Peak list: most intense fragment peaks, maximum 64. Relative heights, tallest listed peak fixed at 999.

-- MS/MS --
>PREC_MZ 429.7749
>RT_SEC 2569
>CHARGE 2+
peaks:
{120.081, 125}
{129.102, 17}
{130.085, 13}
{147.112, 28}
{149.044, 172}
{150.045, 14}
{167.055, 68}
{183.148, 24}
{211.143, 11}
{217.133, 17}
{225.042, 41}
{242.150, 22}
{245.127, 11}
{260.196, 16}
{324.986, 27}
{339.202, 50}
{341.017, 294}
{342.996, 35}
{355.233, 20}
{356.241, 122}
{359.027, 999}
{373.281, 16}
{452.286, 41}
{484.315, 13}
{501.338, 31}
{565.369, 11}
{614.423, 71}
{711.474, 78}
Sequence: FPLQILK
Confidence: almost certain, 99%
Molecular formula: C43H71N9O9
Calculated monoisotopic mass: 857.5375 Da
Precursor mass error: -2.6 ppm
Explained intensity: 29%
Bond coverage: 6 of 6
Residues the ladder does not order: none
Fragment assignments: immonium F = 120.081; y6++ = 356.241; y6 = 711.474; y5 = 614.423; int. PLQ = 339.202; int. PLQI = 452.286; y4 = 501.338; y1 = 147.112; int. LQI = 355.233; y1-H2O = 129.102; a2 = 217.133; y2 = 260.196; y3 = 373.281; y4-NH3 = 484.315; y1-NH3 = 130.085; int. PLQIL = 565.369; b2 = 245.127

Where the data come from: Proteins were proteolysed with trypsin. MS2 spectra: HCD, acquired on LTQ Orbitrap Elite.